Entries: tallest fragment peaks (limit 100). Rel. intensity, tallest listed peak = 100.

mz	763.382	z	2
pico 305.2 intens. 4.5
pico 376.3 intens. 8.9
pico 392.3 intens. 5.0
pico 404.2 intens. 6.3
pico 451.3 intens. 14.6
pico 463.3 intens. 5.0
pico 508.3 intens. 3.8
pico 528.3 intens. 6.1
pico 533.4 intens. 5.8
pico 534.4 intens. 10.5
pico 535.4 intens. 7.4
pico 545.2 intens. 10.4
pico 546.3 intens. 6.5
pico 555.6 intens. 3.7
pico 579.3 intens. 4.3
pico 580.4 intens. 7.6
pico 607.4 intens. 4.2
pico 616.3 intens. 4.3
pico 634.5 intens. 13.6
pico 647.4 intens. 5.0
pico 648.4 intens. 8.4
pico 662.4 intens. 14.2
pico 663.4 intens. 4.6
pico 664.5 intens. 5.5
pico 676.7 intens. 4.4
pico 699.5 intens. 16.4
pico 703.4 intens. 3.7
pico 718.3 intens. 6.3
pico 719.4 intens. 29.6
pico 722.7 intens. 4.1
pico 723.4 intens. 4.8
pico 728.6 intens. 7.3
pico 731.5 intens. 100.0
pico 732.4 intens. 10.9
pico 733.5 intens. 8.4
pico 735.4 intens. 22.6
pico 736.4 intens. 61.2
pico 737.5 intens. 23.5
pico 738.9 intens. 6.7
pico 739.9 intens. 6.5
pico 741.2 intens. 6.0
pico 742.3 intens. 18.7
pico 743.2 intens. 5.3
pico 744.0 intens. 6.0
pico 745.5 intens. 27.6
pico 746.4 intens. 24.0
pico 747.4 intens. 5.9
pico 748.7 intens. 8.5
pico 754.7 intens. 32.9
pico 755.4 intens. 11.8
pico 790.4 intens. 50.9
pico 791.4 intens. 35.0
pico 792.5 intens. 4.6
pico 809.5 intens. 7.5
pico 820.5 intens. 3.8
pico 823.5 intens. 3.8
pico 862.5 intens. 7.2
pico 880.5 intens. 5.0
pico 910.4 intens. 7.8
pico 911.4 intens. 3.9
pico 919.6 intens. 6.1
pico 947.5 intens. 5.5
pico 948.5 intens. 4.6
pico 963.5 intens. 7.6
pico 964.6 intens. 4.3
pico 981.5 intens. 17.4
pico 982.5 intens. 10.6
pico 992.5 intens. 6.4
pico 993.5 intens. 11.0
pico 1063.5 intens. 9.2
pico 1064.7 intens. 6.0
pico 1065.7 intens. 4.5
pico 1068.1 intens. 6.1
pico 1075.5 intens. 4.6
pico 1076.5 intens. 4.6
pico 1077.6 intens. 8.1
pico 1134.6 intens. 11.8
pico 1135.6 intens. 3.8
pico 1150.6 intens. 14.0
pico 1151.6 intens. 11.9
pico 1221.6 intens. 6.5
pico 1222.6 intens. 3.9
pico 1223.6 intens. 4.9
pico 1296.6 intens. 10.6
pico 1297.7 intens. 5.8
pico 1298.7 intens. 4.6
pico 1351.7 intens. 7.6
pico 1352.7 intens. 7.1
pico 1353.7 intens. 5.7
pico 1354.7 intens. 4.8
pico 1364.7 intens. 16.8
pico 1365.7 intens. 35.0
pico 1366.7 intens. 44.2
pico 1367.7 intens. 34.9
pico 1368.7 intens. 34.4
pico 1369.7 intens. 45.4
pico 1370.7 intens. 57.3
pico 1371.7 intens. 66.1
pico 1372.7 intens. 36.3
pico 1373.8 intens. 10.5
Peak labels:
mz,ion
545.2,y4
616.3,y5 +A
703.4,y6 +S
790.4,y7 +S
992.5,y9 +SD
1063.5,y10 +A
1150.6,y11 +S
376.3,b1 +[TMTpro]-A
463.3,b2 +S
534.4,b3 +A
736.4,b5 +SD
823.5,b6 +S
910.4,b7 +S
981.5,b8 +A
1351.7,b11 +PWS
528.3,y4-NH3
718.3,b5-H2O
963.5,b8-H2O
754.7,parent-H2O++
737.5,b5 isotope
911.4,b7 isotope
964.6,b8-H2O isotope
982.5,b8 isotope
1064.7,y10 isotope
1151.6,y11 isotope
1352.7,b11 isotope
Top hit: [TMTpro]-ASASDSSAPWSR
Match confidence: 99%
Alternative assignments: none close
Modifications: a TMTpro tag on the N-terminus
Theoretical neutral mass: 1524.7493 Da
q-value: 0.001
Protein match: Metabotropic glycine receptor (GPR158, Q5T848)
Species: Homo sapiens
Observed mass: 1524.749 Da

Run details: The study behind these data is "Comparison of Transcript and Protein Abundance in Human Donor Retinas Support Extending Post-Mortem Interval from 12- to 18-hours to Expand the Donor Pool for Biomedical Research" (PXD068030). Sample species: Homo sapiens. Sample conditions: material: retina (macular punch inferior to fovea); mixed in multiplex: post-mortem interval 12 h and 18 h, 7 donors; fraction: high pH fraction 21% acetonitrile. Protease used: trypsin. MS2 spectra: CID, acquired on Orbitrap Eclipse. MS2 resolution: low (0.5 m/z tolerance).